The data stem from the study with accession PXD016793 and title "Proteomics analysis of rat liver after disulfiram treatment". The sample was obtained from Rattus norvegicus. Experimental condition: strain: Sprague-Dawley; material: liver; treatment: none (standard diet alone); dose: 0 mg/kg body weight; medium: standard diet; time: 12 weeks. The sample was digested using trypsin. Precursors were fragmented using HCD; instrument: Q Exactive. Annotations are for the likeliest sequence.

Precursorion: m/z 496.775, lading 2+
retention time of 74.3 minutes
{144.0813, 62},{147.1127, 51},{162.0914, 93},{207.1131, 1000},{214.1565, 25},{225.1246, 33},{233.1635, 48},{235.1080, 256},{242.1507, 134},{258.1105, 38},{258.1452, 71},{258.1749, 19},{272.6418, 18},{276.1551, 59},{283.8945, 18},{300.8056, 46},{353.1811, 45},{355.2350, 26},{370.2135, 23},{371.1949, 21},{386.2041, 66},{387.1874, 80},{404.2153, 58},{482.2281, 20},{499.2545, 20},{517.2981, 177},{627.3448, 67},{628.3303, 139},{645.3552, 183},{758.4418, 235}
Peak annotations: [(147.11, "y1+"), (207.11, "a2+"), (214.16, "IQ-CO internal"), (235.11, "b2+"), (242.15, "IQ internal"), (258.11, "QE internal"), (258.15, "y2-H2O+"), (276.16, "y2+"), (353.18, "LQE-H2O internal"), (355.24, "IQL internal"), (371.19, "LQE internal"), (386.20, "y3-H2O+"), (387.19, "y3-NH3+"), (404.22, "y3+"), (499.25, "QLQE internal"), (517.30, "y4+"), (627.34, "y5-H2O+"), (628.33, "y5-NH3+"), (645.36, "y5+"), (758.44, "y6+")]
Top hit: SFIQLQEK, probability 0.99
PTMs: none | Theoretical neutral mass: 991.5338 Da | Matched intensity: 88% | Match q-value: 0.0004 | Protein: Cytochrome P450 2B3 (Cyp2b3, P13107) | Measured neutral mass: 991.535 Da | Stretches of unproven order: S1-F2